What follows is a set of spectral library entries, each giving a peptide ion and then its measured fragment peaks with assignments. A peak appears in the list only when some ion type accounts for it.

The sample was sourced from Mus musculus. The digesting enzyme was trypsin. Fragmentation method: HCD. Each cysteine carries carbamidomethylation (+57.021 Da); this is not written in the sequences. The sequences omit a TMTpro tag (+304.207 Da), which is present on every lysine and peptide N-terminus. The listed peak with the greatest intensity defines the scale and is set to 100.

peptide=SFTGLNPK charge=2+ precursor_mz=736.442
305.215 10 cleaved tag
364.251 2 a1
392.247 18 b1
451.320 11 y1
511.320 4 a2
521.305 2 b2-H2O
539.315 11 b2
548.373 100 y2
612.367 2 a3
640.363 14 b3
644.405 2 y3-H2O
645.389 4 y3-NH3
662.416 24 y3
679.373 1 b4-H2O
697.384 18 b4
727.437 15 parent-H2O 2+
727.929 17 parent-NH3 2+
775.501 4 y4
782.473 11 a5
810.468 35 b5
832.522 14 y5
896.516 10 a6
906.501 3 b6-H2O
924.511 87 b6
933.570 12 y6
1021.567 3 b7
1080.638 10 y7
Estimated confidence: 0.99

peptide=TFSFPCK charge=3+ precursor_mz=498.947
120.081 100 imm(F)
230.096 8 internal-PC-CO
258.091 8 internal-PC
305.214 4 cleaved tag
306.179 7 y2 2+
354.705 70 y3 2+
378.268 1 a1
406.262 13 b1
428.240 3 y4 2+
451.320 32 y1
525.336 2 a2
535.321 2 b2-H2O
553.331 16 b2
594.325 1 y2-NH3
611.351 53 y2
612.366 9 a3
622.352 43 b3-H2O
640.362 62 b3
708.403 59 y3
759.436 22 a4
769.421 14 b4-H2O
787.431 27 b4
Estimated confidence: 0.99

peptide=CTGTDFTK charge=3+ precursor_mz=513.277
120.081 100 imm(F)
189.087 7 internal-TD-CO
199.071 12 internal-TD-H2O
217.082 12 internal-TD
276.688 8 y2 2+
305.214 10 cleaved tag
451.320 84 y1
528.775 8 y7-NH3 2+
534.357 4 y2-H2O
552.368 73 y2
595.321 4 a3
623.314 7 b3
681.426 14 y3-H2O
699.436 18 y3
811.394 4 a5
821.379 15 b5-H2O
839.389 22 b5
897.501 13 y5-H2O
915.511 15 y5
Estimated confidence: 0.85
Also possible: CTGDTFTK (0.05)